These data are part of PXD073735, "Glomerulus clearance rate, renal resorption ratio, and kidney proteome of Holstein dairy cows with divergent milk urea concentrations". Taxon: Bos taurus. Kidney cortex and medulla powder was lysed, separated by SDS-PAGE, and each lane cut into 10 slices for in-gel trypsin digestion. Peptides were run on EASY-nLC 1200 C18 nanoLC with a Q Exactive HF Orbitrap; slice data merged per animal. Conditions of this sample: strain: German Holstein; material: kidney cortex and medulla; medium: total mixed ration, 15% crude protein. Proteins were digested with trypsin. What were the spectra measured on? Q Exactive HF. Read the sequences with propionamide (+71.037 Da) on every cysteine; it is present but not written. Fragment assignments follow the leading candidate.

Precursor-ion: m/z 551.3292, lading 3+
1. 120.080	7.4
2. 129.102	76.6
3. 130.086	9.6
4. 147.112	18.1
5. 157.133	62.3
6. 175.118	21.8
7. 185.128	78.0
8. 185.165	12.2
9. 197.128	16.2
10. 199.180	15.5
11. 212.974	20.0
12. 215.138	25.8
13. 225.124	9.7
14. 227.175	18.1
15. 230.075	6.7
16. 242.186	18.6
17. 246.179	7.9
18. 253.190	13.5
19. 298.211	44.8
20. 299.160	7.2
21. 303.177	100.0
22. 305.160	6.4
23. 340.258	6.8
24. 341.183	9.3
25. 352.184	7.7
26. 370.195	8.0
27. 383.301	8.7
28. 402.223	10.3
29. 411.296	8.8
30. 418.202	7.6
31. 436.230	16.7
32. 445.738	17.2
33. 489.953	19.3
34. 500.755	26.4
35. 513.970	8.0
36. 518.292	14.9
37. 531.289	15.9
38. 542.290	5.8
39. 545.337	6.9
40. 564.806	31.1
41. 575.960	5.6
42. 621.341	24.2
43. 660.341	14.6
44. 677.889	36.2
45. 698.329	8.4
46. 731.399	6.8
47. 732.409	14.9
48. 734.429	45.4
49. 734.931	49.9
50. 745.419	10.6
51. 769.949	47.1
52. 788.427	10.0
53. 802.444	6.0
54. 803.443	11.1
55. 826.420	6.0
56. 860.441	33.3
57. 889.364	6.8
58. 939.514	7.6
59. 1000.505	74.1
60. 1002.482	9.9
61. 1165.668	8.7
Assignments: 303.177 -> y2; 185.128 -> b2; 1000.505 -> y8; 157.133 -> a2; 734.931 -> y12²⁺ isotope; 769.949 -> y13²⁺; 734.429 -> y12²⁺; 298.211 -> b3; 677.889 -> y11²⁺; 564.806 -> y9²⁺; 500.755 -> y8²⁺; 621.341 -> y10²⁺; 175.118 -> y1; 489.953 -> y12³⁺; 242.186 -> int LK; 227.175 -> int LL; 531.289 -> y4; 199.180 -> int LL-CO; 788.427 -> y6; 341.183 -> int KPD; 411.296 -> b4; 383.301 -> a4; 418.202 -> y3; 340.258 -> int LLL
Best match: IALLLKPDKEIDQR
Chance of being right: 0.99
Competing matches: none
PTMs: none; Monoisotopic mass: 1650.9669 Da; Bond coverage: 11 of 13; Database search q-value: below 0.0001